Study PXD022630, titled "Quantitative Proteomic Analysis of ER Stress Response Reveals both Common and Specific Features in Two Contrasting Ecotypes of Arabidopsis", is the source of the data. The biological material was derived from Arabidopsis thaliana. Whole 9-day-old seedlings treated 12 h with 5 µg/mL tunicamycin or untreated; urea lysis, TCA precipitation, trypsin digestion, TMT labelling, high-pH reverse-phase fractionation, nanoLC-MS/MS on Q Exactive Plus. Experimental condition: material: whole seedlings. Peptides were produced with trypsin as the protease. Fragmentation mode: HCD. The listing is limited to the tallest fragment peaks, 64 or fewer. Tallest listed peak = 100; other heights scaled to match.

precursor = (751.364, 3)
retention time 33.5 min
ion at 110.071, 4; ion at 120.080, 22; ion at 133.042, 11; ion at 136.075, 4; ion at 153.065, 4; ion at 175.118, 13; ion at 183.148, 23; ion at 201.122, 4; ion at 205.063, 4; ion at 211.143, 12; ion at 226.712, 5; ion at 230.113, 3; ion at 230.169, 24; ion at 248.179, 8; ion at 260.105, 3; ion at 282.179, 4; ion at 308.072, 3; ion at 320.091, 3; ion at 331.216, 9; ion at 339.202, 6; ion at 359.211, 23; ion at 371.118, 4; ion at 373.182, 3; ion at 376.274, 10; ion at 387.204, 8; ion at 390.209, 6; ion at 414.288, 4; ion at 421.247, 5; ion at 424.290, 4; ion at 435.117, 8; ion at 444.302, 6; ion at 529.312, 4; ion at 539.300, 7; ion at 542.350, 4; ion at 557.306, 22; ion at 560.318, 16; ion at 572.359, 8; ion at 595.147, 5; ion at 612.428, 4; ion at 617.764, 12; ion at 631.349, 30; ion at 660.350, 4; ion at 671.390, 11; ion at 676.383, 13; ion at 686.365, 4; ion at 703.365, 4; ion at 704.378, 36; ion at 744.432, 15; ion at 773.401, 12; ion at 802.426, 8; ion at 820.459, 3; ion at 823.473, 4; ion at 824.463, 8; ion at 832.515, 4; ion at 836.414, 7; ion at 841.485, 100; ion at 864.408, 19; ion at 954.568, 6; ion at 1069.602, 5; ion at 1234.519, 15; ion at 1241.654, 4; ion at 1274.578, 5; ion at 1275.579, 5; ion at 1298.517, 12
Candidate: [TMT6plex]-EPTFC[Carbamidomethyl]M[Oxidation]GDDIPLAGLSQR, confident
Mods: a TMT 6/10/11-plex tag on the N-terminus, carbamidomethylation on C5 and oxidation on M6
Molecular formula: C93[13C]4H155N24[15N]O32S2
Calculated monoisotopic mass: 2251.0816 Da
Bond coverage: 12 of 17
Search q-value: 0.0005
Residues whose order the peaks leave open: P2-T3, M6-D8, G14-L15, S16-Q17
What each peak is:
120.08 immonium F
133.04 immonium C(cam)
175.12 y1
183.15 int IP-CO
201.12 int LS
205.06 int M[Oxidation]G
211.14 int IP
230.17 whole tag
282.18 int PLA
308.07 int C[Carbamidomethyl]M[Oxidation]
320.09 int M[Oxidation]GD
331.22 a1
339.20 int PLAG
359.21 b1
373.18 y3-NH3
390.21 y3
421.25 y8++
435.12 int M[Oxidation]GDD
529.31 a3
539.30 b3-H2O
557.31 b3
560.32 y5
631.35 y6
676.38 a4
686.37 b4-H2O
704.38 b4
744.43 y7
823.47 y8-H2O
824.46 y8-NH3
836.41 a5
841.49 y8
864.41 b5
954.57 y9
1069.60 y10
1234.52 b9-CH4SO
1298.52 b9